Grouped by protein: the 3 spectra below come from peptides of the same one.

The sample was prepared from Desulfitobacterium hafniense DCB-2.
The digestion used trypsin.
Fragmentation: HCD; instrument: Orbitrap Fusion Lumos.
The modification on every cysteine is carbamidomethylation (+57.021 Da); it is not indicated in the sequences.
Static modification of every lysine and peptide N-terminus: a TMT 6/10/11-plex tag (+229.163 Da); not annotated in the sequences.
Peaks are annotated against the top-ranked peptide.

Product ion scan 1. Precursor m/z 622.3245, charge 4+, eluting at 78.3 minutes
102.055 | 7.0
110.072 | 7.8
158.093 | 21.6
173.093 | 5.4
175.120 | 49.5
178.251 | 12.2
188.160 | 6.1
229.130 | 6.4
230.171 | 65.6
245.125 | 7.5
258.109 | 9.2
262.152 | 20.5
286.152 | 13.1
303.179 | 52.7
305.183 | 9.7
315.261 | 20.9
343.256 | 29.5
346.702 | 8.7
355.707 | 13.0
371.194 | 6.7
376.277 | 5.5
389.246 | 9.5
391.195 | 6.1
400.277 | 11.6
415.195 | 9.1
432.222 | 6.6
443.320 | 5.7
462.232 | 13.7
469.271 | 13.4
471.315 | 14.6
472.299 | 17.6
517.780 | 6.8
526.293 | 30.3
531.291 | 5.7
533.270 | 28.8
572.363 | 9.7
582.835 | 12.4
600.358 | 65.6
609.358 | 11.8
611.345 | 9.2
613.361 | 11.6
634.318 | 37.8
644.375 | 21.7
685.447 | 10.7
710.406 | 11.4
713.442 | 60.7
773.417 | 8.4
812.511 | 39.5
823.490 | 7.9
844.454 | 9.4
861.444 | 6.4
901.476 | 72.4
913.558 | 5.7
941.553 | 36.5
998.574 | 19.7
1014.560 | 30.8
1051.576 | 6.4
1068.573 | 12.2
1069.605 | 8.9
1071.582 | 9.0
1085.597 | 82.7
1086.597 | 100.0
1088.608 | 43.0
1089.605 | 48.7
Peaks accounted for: 175.120 y1 +R, 262.152 y2 +S, 391.195 y3 +E, 462.232 y4 +A, 533.270 y5 +A, 634.318 y6 +T, 861.444 y8 +NL, 343.256 b1 +L, 472.299 b2 +E, 609.358 b3 +H, 305.183 b3++, 710.406 b4 +T, 355.707 b4++, 823.490 b5 +I, 469.271 b6++ +N, 1051.576 b7 +N, 526.293 b7++, 582.835 b8++ +L, 611.345 b9++ +G, 158.093 y1-NH3, 245.125 y2-NH3, 346.702 b4-H2O++, 517.780 b7-NH3++, 315.261 a1, 102.055 E immonium, 110.072 H immonium, 230.171 tag ion
Interpretation: LEHTINNLGTSSENLTAAESR
Reliability: 0.99
Lower-ranked matches: none in contention

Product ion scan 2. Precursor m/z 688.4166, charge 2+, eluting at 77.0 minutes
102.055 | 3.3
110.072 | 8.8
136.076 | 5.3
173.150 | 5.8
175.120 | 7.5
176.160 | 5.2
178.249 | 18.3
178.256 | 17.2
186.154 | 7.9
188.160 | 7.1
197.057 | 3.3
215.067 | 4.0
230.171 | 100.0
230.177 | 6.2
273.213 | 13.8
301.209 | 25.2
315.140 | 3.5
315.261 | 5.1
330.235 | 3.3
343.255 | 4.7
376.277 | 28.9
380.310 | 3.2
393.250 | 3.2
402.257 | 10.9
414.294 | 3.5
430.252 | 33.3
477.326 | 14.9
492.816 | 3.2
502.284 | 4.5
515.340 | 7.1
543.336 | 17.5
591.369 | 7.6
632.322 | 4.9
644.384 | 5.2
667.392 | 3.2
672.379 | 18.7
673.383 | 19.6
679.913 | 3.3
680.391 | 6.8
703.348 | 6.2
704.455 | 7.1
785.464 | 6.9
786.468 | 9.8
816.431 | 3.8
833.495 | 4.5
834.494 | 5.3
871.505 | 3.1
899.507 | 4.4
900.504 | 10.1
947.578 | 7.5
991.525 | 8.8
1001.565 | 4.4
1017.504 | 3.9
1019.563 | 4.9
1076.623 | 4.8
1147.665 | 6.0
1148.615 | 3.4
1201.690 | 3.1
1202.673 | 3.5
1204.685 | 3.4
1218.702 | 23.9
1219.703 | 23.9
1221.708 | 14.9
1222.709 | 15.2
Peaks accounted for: 376.277 y1 +K, 477.326 y2 +T, 591.369 y3 +N, 704.455 y4 +L, 833.495 y5 +E, 301.209 b1 +A, 430.252 b2 +E, 543.336 b3 +I, 672.379 b4 +E, 785.464 b5 +L, 899.507 b6 +N, 273.213 a1, 402.257 a2, 515.340 a3, 644.384 a4, 102.055 E immonium, 230.171 tag ion
Interpretation: AEIELNTK
Reliability: 0.99
Lower-ranked matches: none in contention

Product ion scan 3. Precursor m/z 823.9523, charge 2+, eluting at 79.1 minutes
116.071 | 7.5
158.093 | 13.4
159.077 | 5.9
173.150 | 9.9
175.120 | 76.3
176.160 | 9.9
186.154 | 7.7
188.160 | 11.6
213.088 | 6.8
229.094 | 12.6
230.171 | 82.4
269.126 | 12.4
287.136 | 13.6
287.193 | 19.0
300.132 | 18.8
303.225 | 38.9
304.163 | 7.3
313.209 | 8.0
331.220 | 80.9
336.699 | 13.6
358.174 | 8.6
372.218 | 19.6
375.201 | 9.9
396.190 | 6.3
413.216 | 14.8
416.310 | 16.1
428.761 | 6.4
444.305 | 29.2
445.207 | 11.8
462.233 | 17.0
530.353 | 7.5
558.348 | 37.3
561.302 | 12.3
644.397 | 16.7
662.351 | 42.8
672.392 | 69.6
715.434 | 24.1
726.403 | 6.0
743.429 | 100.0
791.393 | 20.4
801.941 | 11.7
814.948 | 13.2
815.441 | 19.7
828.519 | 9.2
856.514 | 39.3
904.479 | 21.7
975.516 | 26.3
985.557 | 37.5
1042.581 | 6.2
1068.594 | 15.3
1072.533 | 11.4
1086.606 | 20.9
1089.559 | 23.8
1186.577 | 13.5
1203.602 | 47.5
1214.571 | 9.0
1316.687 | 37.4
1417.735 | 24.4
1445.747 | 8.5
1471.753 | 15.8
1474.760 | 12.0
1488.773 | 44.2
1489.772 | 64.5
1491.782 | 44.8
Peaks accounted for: 175.120 y1 +R, 304.163 y2 +E, 375.201 y3 +A, 462.233 y4 +S, 561.302 y5 +V, 662.351 y6 +T, 791.393 y7 +E, 904.479 y8 +I, 975.516 y9 +A, 1089.559 y10 +N, 1203.602 y11 +N, 1316.687 y12 +I, 331.220 b1 +T, 444.305 b2 +I, 558.348 b3 +N, 672.392 b4 +N, 743.429 b5 +A, 856.514 b6 +I, 985.557 b7 +E, 1086.606 b8 +T, 158.093 y1-NH3, 287.136 y2-NH3, 358.174 y3-NH3, 445.207 y4-NH3, 1072.533 y10-NH3, 1186.577 y11-NH3, 726.403 b5-NH3, 1068.594 b8-H2O, 303.225 a1, 416.310 a2, 530.353 a3, 644.397 a4, 715.434 a5, 828.519 a6, 814.948 prec-H2O++, 815.441 prec-NH3++, 159.077 SA internal, 229.094 NN internal, 300.132 NNA internal, 413.216 INNA internal, 230.171 tag ion
Interpretation: TINNAIETVSAER
Reliability: 0.99
Lower-ranked matches: none in contention

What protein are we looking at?
Flagellin (Dhaf_4189, B8FTV4).

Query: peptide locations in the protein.
AEIELNTK (151-158), TINNAIETVSAER (301-313), LEHTINNLGTSSENLTAAESR (323-343).

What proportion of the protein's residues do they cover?
42 of 385 residues (11%).